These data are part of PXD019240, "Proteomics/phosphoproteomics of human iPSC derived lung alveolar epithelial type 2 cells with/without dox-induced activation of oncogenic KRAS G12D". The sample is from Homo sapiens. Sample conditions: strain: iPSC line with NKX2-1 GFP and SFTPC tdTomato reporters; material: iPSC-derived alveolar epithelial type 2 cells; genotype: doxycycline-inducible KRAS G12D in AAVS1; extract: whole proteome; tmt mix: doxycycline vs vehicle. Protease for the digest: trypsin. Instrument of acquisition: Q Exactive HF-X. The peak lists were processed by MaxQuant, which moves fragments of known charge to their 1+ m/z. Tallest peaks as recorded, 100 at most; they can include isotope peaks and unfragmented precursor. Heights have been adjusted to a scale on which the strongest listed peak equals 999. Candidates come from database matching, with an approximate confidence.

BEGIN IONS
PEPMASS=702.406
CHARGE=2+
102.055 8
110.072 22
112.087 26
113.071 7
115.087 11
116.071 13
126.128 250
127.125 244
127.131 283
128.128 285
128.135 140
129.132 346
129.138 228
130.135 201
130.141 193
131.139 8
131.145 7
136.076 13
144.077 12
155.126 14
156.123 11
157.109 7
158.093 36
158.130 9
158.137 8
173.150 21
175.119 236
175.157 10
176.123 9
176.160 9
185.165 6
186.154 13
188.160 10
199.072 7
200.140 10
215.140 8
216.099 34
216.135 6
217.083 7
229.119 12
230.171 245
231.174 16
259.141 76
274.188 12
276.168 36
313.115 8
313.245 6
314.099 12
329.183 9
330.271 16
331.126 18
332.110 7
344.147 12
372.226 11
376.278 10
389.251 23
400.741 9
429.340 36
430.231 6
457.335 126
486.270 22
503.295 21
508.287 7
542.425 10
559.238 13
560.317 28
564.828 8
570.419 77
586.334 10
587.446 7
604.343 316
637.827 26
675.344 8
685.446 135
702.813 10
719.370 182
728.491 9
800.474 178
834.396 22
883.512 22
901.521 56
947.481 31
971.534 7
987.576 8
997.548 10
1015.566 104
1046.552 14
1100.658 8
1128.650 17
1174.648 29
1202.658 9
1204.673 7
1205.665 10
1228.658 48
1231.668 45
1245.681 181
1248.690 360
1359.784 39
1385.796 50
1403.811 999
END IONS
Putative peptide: K(+229.16)VIDDTNITR
Estimated probability: 0.70
Other candidates: (+229.16)-KVIDDTNITR (0.25)
Same sequence; the site is what is uncertain.
From protein: Keratin, type I cytoskeletal 18 (KRT18, P05783) | Location: 187-196 | Taxon: Homo sapiens | Precursor neutral mass: 1402.797 Da
Fragment matches under the best match: 112.087 = imm R-NH3, 126.128 = tag reporter, 127.125 = tag reporter, 127.131 = tag reporter, 128.128 = tag reporter, 128.135 = tag reporter, 129.132 = tag reporter, 129.138 = tag reporter, 130.135 = tag reporter, 130.141 = tag reporter, 131.139 = tag reporter, 131.145 = tag reporter, 157.109 = y1-H2O, 158.093 = y1-NH3, 175.119 = y1, 176.123 = y1 isotope, 199.072 = int DT-H2O, 215.140 = int IT, 216.099 = int TN, 217.083 = int DT, 229.119 = int ID, 230.171 = whole tag, 231.174 = whole tag isotope, 259.141 = y2-NH3, 276.168 = y2, 313.115 = int DTN-H2O, 314.099 = int DDT-H2O, 329.183 = int TNI, 330.271 = a1, 331.126 = int DTN, 332.110 = int DDT, 344.147 = int IDD, 372.226 = y3-NH3, 389.251 = y3, 400.741 = b5^2+, 429.340 = a2, 430.231 = int TNIT, 457.335 = b2, 486.270 = y4-NH3, 503.295 = y4, 508.287 = b7^2+, 542.425 = a3, 564.828 = b8^2+, 570.419 = b3, 586.334 = y5-H2O, 604.343 = y5, 685.446 = b4, 719.370 = y6, 800.474 = b5, 834.396 = y7, 883.512 = b6-H2O, 901.521 = b6, 947.481 = y8, 987.576 = a7, 997.548 = b7-H2O, 1015.566 = b7, 1046.552 = y9, 1100.658 = a8, 1128.650 = b8, 1403.811 = prec